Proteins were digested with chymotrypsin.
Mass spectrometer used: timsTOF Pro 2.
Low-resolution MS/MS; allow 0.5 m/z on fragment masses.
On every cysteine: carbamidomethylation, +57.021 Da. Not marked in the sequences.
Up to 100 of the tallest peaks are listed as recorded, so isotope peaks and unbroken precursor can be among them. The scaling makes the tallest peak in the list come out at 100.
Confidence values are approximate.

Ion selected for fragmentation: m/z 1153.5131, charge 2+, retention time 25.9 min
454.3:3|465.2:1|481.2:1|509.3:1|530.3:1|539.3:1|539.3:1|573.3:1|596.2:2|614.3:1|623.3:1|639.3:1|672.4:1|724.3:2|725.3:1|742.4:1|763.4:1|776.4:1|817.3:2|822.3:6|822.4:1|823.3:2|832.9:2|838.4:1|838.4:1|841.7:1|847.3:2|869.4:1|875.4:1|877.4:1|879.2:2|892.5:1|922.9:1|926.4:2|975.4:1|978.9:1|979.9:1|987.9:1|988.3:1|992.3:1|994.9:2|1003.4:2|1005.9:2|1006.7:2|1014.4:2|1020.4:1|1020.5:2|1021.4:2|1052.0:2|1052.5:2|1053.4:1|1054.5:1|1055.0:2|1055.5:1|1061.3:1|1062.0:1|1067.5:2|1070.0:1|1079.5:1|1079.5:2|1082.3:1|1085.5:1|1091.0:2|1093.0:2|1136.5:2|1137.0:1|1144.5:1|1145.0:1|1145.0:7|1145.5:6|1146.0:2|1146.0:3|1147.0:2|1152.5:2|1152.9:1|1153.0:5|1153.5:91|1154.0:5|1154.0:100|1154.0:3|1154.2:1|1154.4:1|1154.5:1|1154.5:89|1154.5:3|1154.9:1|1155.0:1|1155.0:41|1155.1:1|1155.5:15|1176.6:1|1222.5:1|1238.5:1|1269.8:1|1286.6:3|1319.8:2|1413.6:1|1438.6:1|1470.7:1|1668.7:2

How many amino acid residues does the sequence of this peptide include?
Residue count: 22.

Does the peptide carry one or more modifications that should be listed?
The answer is no.

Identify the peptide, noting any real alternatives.
  QAGPGQTTKSQSDPTPEMDSLM (99%)

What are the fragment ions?
465.2  y4
539.3  b6
596.2  y5
623.3  b7-NH3
724.3  b8-NH3
822.3  y7
869.4  b9
1020.5  y9
1067.5  b11-NH3
1145.0  precursor-H2O++
1145.5  precursor-NH3++
1222.5  y11
1286.6  b13

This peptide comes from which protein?
Purkinje cell protein 2 homolog (PCP2, Q8IVA1), residues 46 to 67.